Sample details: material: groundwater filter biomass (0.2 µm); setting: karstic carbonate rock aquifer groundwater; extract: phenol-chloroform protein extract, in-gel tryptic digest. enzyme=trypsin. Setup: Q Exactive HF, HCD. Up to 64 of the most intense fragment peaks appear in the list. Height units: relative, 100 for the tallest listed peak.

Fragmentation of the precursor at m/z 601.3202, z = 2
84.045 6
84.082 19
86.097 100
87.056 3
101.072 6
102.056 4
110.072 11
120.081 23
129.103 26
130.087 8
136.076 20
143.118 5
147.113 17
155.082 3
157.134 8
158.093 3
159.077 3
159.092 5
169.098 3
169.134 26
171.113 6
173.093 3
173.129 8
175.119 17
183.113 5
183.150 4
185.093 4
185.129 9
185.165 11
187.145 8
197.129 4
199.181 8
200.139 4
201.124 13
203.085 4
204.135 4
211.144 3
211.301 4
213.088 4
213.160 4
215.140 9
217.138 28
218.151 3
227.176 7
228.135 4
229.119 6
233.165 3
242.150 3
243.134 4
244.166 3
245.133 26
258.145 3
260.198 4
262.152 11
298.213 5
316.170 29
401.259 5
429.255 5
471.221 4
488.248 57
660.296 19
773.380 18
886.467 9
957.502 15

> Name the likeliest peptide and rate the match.
LMALLGDPESR
Confidence: 0.99

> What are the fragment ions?
84.045 imm E-H2O
86.097 imm L/I
102.056 imm E
143.118 internal LG-CO
157.134 internal AL-CO
158.093 y1-NH3
171.113 internal LG
175.119 y1
185.093 internal DP-CO
185.129 internal AL
199.181 internal LL-CO
203.085 internal MA
213.088 internal DP
217.138 a2
227.176 internal LL
245.133 b2
262.152 y2
298.213 internal ALL
316.170 b3
401.259 a4
429.255 b4
471.221 y4-NH3
488.248 y4
660.296 y6
773.380 y7
886.467 y8
957.502 y9

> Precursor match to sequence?
The calculated m/z comes out at 601.3159, for an error of +7.1 ppm.

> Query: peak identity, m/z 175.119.
m/z 175.119, ion y1, the last residue (R), charge 1+.

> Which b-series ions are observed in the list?
b2, b3 and b4.